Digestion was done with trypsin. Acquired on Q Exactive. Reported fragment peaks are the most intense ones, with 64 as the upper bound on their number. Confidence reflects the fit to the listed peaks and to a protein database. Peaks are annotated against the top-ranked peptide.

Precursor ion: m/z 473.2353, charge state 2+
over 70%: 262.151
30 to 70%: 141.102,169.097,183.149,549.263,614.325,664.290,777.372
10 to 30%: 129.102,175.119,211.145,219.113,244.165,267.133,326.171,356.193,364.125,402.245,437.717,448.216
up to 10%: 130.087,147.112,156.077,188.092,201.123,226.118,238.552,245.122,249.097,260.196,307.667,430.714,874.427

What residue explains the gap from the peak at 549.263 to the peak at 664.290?
Observed difference: 115.027. Matching residue: aspartate (D). Residue mass: 115.027.

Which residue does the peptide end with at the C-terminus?
Arginine, R.

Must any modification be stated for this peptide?
None to report.

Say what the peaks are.
175.119 y1 +R, 262.151 y2 +S, 448.216 y4 +AD, 549.263 y5 +T, 664.290 y6 +D, 777.372 y7 +L, 874.427 y8 +P, 437.717 y8(2+), 169.097 b2 +AP, 245.122 y2-17, 141.102 a2, 183.149 PL-28 internal, 211.145 PL internal, 326.171 PLD internal

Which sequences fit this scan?
APLDTADSR 99%

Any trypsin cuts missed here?
The peptide contains none.